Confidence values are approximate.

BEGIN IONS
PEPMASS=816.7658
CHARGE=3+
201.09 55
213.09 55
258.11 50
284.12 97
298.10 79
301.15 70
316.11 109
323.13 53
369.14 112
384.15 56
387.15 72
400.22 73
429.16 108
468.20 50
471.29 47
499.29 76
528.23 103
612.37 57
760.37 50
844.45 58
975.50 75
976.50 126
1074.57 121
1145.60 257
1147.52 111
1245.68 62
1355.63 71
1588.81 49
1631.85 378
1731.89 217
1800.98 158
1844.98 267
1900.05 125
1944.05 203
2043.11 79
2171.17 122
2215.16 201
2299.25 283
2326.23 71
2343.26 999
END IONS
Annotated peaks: 1074.57 [y19^2], 284.12 [b3-NH3], 499.29 [b5], 975.50 [y17^2], 400.22 [b4], 301.15 [b3], 612.37 [b6], 471.29 [a5]
Shortlist:
1. KGDVVIVLTGWRPGSGFTNTM[Carbamidomethyl]R - unlikely, 35%
Measured neutral mass: 2447.276 Da

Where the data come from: Derived from Mus musculus. The proteins were cleaved with trypsin. Spectra from timsTOF. Peaks come from MaxQuant's processed lists, in which most multiply charged fragments are given as 1+.